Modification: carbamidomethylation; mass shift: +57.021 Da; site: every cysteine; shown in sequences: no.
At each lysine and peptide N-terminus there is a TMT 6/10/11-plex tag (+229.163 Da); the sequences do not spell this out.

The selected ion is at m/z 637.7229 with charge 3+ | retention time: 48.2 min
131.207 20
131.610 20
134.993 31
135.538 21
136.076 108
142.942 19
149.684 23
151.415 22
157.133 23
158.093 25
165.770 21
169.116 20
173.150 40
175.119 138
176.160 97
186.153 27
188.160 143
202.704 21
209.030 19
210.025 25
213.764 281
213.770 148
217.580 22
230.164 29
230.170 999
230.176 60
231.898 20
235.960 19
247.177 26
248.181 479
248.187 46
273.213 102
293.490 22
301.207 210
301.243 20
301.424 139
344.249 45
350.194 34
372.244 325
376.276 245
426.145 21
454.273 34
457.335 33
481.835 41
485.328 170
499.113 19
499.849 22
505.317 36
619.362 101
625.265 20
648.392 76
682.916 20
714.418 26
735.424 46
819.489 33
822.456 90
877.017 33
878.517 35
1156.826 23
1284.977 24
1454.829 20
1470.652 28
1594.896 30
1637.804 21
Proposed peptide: AALYSSIKNEK [firm, 99%]
Elemental formula: C78[13C]12H150N17[15N]3O24 | Precursor mass error: +1.2 ppm | Cleavages seen: 9 of 10 | Species: Mus musculus | Neutral mass: 1910.147 Da | Residues the ladder does not order: I7-K8
Fragment ions:
131.207 20 unknown
131.610 20 unknown
134.993 31 unknown
135.538 21 unknown
136.076 108 immonium Y
142.942 19 unknown
149.684 23 unknown
151.415 22 unknown
157.133 23 unknown
158.093 25 unknown
165.770 21 unknown
169.116 20 unknown
173.150 40 unknown
175.119 138 unknown
176.160 97 unknown
186.153 27 unknown
188.160 143 unknown
202.704 21 unknown
209.030 19 unknown
210.025 25 unknown
213.764 281 unknown
213.770 148 unknown
217.580 22 unknown
230.164 29 unknown
230.170 999 whole tag
230.176 60 unknown
231.898 20 unknown
235.960 19 unknown
247.177 26 unknown
248.181 479 unknown
248.187 46 unknown
273.213 102 a1
293.490 22 unknown
301.207 210 b1
301.243 20 unknown
301.424 139 unknown
344.249 45 a2
350.194 34 unknown
372.244 325 b2
376.276 245 y1
426.145 21 unknown
454.273 34 unknown
457.335 33 a3
481.835 41 unknown
485.328 170 b3
499.113 19 unknown
499.849 22 unknown
505.317 36 y2
619.362 101 y3
625.265 20 unknown
648.392 76 b4
682.916 20 unknown
714.418 26 unknown
735.424 46 b5
819.489 33 unknown
822.456 90 b6
877.017 33 unknown
878.517 35 unknown
1156.826 23 unknown
1284.977 24 unknown
1454.829 20 unknown
1470.652 28 unknown
1594.896 30 unknown
1637.804 21 unknown

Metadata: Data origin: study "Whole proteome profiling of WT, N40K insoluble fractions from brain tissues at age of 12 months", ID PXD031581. The sample originates from Mus musculus. Protein cleavage by trypsin. MS instrument: Q Exactive HF | fragmentation: HCD.